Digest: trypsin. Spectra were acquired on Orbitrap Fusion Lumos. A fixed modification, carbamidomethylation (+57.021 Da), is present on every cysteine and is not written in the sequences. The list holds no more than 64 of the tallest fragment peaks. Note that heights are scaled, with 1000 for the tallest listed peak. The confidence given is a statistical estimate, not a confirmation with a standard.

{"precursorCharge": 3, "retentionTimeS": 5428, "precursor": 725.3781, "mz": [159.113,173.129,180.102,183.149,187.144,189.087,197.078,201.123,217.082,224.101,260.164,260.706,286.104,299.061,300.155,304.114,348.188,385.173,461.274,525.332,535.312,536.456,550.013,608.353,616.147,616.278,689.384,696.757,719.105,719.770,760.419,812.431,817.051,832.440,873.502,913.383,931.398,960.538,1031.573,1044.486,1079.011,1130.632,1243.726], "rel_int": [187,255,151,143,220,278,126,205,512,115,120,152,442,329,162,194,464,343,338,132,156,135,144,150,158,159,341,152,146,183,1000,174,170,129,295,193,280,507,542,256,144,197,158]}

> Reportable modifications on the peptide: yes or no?
No, nothing to report.

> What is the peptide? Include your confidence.
SESVIDNEGLVASLADLLSNK, confident, 99%

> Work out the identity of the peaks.
mz,ion
173.129,int(SL-CO)
189.087,a2
201.123,int(SL)
217.082,b2
286.104,b3-H2O
300.155,int(EGL)
304.114,b3
348.188,y3
385.173,b4-H2O
461.274,y4
689.384,y6
760.419,y7
873.502,y8
913.383,b9-H2O
931.398,b9
960.538,y9
1031.573,y10
1044.486,b10
1130.632,y11
1243.726,y12